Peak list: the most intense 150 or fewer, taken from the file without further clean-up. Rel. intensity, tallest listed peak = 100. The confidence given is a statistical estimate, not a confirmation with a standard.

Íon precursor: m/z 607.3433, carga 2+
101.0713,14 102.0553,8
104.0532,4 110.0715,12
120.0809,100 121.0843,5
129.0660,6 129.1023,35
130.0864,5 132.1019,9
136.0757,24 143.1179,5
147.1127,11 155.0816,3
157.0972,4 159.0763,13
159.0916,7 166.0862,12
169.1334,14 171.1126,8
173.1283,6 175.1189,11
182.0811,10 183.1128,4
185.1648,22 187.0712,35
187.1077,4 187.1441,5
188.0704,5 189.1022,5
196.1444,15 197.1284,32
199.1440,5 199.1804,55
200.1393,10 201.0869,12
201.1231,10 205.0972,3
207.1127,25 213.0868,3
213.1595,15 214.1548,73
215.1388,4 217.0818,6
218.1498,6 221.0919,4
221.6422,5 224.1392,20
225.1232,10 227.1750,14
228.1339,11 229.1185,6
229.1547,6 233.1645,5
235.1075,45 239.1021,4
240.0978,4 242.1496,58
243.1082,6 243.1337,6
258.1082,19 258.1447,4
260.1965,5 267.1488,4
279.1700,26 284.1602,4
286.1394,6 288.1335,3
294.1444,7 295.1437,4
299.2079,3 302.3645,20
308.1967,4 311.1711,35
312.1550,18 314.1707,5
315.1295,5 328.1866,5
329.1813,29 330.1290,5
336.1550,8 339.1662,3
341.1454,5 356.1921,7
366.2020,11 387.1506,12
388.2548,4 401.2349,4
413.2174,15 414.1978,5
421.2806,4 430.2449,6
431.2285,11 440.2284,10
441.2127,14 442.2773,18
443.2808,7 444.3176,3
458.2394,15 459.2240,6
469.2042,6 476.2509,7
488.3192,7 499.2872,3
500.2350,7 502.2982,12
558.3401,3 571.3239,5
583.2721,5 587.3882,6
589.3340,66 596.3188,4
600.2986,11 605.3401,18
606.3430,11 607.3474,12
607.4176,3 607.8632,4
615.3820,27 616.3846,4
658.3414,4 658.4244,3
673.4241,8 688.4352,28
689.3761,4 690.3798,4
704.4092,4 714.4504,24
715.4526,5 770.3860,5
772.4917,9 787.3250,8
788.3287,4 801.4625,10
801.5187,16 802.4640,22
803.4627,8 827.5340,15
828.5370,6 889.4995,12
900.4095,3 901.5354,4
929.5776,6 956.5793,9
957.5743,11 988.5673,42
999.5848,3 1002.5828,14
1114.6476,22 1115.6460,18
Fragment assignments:
* 101.0713 = immonium Q
* 102.0553 = immonium E
* 129.1023 = y(1)-H2O
* 130.0864 = y(1)-NH3
* 147.1127 = y(1)
* 159.0763 = a(2)
* 187.0712 = b(2)
* 240.0978 = b(3)-H2O
* 258.1082 = b(3)
* 260.1965 = y(2)
* 308.1967 = y(5)^2
* 387.1506 = b(4)
* 388.2548 = y(3)
* 500.2350 = b(5)
* 502.2982 = y(4)
* 615.3820 = y(5)
* 616.3846 = y(5) 13C
* 714.4504 = y(6)
* 715.4526 = y(6) 13C
* 827.5340 = y(7)
* 828.5370 = y(7) 13C
* 956.5793 = y(8)
* 957.5743 = y(8) 13C
What it could be:
1) DAAELVLNQLK, probability 90%
Modifications: none; Elemental formula: C53H92N14O18; Calculated monoisotopic mass: 1212.6714 Da; Precursor mass error: +0.5 ppm; Backbone bonds with an ion: 9 of 10; Protein match: Glutamate-1-semialdehyde 2,1-aminomutase (hemL, Q5ZVA6); Taxon: Legionella pneumophila; Observed mass: 1212.672 Da

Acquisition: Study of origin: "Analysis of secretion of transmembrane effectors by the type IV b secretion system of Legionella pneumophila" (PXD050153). The biological source of the sample is Legionella pneumophila. The protease used was trypsin. MS/MS on Q Exactive, fragmentation by HCD.